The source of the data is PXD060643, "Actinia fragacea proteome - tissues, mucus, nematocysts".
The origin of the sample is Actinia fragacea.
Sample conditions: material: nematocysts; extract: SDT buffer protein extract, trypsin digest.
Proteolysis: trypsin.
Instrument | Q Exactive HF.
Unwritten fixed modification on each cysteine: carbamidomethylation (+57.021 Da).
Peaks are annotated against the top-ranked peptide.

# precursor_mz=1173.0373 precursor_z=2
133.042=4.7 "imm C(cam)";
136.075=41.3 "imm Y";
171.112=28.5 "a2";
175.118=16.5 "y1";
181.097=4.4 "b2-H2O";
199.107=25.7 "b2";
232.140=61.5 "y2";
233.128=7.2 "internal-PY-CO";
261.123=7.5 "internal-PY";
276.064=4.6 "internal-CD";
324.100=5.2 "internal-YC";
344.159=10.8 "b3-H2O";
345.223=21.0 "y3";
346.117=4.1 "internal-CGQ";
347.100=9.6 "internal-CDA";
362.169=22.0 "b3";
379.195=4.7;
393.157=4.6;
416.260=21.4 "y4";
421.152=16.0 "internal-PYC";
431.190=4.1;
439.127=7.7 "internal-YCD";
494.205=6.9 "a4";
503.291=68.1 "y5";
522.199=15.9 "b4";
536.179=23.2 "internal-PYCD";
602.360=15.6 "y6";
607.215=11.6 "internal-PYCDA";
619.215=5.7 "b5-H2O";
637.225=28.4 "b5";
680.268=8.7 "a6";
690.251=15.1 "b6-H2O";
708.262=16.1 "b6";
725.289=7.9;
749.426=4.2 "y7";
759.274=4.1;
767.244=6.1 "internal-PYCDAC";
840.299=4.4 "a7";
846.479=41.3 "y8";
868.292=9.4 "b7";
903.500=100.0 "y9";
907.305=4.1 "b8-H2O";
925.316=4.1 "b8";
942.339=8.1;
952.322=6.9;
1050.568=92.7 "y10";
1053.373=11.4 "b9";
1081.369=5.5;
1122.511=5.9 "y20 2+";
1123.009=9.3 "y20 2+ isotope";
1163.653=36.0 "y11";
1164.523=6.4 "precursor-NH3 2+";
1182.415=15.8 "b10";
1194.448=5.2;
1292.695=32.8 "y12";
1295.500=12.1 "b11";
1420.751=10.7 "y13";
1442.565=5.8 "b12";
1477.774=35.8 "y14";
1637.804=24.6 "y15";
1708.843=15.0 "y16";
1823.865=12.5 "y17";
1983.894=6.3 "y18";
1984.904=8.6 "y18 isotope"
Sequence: TPYCDACGQEIFGPFVSAIGR (99%)
Formula: C103H153N27O32S2; Monoisotopic mass: 2344.0616 Da; Precursor error: -0.7 ppm; Bonds covered: 20 of 20; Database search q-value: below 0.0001; From protein: PDZ and LIM domain protein 5-like isoform X1 (LOC116308055, A0A6P8J2Q6); Residues: 410-430; Stretches of unproven order: none